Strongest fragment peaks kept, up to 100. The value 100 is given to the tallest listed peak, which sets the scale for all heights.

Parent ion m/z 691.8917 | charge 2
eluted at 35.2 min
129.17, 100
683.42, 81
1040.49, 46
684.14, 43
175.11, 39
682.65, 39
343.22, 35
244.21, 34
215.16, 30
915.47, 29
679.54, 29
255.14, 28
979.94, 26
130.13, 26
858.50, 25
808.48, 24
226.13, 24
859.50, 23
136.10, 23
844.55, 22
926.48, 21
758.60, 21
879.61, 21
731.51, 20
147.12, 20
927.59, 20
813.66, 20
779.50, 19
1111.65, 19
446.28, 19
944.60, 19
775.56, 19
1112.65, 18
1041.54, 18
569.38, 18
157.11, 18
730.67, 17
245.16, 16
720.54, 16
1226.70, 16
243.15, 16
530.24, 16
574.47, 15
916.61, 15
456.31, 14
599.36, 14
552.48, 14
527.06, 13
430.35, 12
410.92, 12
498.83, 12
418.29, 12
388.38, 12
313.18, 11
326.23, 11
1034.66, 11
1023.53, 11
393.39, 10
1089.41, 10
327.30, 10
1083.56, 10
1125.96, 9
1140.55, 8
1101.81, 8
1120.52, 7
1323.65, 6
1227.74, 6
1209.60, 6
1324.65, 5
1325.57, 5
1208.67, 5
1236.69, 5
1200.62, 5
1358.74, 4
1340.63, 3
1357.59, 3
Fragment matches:
m/z 129.17: a1
m/z 1040.49: b10
m/z 175.11: y1
m/z 343.22: y3
m/z 255.14: y2-NH3
m/z 1111.65: b11
m/z 1041.54: b10 M+1
m/z 569.38: b5
m/z 157.11: y1-H2O
m/z 1226.70: y12
m/z 456.31: b4
m/z 552.48: b5-NH3
m/z 326.23: y3-NH3
m/z 1023.53: b10-NH3
m/z 1227.74: y12 M+1
m/z 1209.60: y12-NH3
Candidate sequences:
- RGLELLAASEAPR, probability 0.99
Chemical formula: C59H103N19O19 | Monoisotopic mass: 1381.7678 Da | Precursor error: +0.8 ppm | Share of listed intensity explained: 28% | Bonds covered: 6 of 12 | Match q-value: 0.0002 | Source protein: Active regulator of SIRT1 (Rps19bp1, Q8C6B9) | Protein positions: 8-20 | Order not shown by the fragments: G2-E4, L6-E10

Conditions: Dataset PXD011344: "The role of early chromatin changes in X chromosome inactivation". The sample is from Mus musculus. Sample details: strain: TX1072 female embryonic stem cell line or derived clone; material: embryonic stem cell nuclear extract; extract: anti-FLAG immunoprecipitation, on-bead digest. The sample was digested using trypsin. The instrument in this experiment was Orbitrap Fusion; ions were fragmented by HCD. Fragment m/z values are accurate only to about 0.5.